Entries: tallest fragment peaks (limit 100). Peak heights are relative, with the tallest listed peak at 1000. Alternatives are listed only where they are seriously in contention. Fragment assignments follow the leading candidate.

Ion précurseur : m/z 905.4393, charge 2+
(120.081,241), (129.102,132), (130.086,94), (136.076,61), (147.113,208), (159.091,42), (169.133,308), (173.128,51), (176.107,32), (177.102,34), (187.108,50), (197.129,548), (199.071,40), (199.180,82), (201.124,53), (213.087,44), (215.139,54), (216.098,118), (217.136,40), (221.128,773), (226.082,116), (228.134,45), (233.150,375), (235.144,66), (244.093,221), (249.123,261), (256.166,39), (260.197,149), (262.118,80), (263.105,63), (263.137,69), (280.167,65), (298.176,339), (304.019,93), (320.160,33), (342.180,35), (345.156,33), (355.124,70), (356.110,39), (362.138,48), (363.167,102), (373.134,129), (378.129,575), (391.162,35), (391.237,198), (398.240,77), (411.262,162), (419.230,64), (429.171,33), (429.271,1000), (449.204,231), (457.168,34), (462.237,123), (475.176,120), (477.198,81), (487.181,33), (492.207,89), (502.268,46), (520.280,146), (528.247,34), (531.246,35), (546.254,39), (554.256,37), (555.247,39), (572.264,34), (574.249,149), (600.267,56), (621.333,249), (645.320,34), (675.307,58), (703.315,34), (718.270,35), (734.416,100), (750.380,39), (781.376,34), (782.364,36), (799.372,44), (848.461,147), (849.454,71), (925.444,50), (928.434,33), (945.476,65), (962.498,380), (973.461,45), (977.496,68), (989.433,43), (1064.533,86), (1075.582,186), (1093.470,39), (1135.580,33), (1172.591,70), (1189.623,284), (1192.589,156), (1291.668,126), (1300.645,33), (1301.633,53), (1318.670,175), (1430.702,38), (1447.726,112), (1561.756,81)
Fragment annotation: {"221.128": "a2", "962.498": "y8", "1189.623": "y10", "249.123": "b2", "621.333": "y5", "120.081": "F immonium", "147.113": "y1", "391.237": "y3", "1075.582": "y9", "1318.670": "y11", "260.197": "y2", "848.461": "y7", "520.280": "y4", "129.102": "y1-H2O", "373.134": "internal NEE", "475.176": "b4-NH3", "1447.726": "y12", "363.167": "b3", "734.416": "y6", "130.086": "y1-NH3", "492.207": "b4", "1561.756": "y13", "355.124": "internal NEE-H2O", "1172.591": "y10-NH3", "945.476": "y8-NH3", "1301.633": "y11-NH3", "362.138": "internal TEM", "502.268": "y4-H2O", "391.162": "internal FNE", "718.270": "b6-NH3", "342.180": "internal NLN", "781.376": "y13^2", "1300.645": "y11-H2O", "487.181": "internal NEEN", "345.156": "b3-H2O"}
Best hit: TFNEENLNNLTEMIK
Confidence: 99%
PTMs: none
Chemical formula: C77H124N20O28S
Cleavages seen: 13 of 14
Neutral mass: 1808.864 Da
Probable co-eluting peptide: YVVGVVGASGAVGEEIFR/2 at m/z 904.98, with b2 263.137, b4 419.230, y6 750.380, y10 1064.533, y11 1135.580, y12 1192.589, y13 1291.668

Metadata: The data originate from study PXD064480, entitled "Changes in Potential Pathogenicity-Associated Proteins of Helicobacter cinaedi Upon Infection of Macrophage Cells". The sample under study is from Helicobacter cinaedi CCUG 18818 = ATCC BAA-847. The sample: strain: ATCC BAA-847. Cleaved with trypsin. Measurements were performed with Q Exactive HF as the instrument.